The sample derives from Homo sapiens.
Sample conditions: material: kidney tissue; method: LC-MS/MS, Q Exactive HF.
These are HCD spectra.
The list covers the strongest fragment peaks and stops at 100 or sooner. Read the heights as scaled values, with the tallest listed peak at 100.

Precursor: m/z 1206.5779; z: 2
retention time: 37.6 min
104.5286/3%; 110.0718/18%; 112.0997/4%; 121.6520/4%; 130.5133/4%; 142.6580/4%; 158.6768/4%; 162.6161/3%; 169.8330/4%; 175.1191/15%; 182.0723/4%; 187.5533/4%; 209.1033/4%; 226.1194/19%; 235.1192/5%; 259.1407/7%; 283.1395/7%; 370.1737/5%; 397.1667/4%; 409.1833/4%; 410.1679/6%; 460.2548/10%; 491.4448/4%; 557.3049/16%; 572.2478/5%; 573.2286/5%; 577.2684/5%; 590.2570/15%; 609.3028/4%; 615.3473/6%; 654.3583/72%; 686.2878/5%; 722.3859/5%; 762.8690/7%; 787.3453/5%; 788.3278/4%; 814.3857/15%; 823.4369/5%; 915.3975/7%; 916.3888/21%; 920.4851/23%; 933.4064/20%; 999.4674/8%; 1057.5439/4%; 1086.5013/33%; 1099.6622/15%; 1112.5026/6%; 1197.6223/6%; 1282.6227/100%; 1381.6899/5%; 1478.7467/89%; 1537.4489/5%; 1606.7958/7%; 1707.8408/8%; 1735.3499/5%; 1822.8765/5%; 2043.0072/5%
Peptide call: SGPQGYNTQPVPVSGQC[Carbamidomethyl]PPPSTR at M+1
How sure: fairly confident, 90%
Modifications: carbamidomethylation on C17
Theoretical neutral mass: 2410.1336 Da
Explained intensity: 75%
From protein: Lipoma-preferred partner (LPP, Q93052)
Protein positions: 246-268
Precursor neutral mass: 2411.141 Da (M+1 peak)
Fragment assignments: y1 = 175.1191 | internal-PQ = 226.1194 | y2-NH3 = 259.1407 | internal-GPQ = 283.1395 | b4 = 370.1737 | b5-H2O = 409.1833 | b5-NH3 = 410.1679 | y4 = 460.2548 | y5 = 557.3049 | b6-H2O = 572.2478 | b6-NH3 = 573.2286 | b6 = 590.2570 | y6 = 654.3583 | b7-H2O = 686.2878 | b8-H2O = 787.3453 | b8-NH3 = 788.3278 | y7 = 814.3857 | b9-H2O = 915.3975 | b9-NH3 = 916.3888 | b9 = 933.4064 | y9 = 999.4674 | y10 = 1086.5013 | b11-NH3 = 1112.5026 | y12 = 1282.6227 | y13 = 1381.6899 | y14 = 1478.7467 | y15 = 1606.7958 | y16 = 1707.8408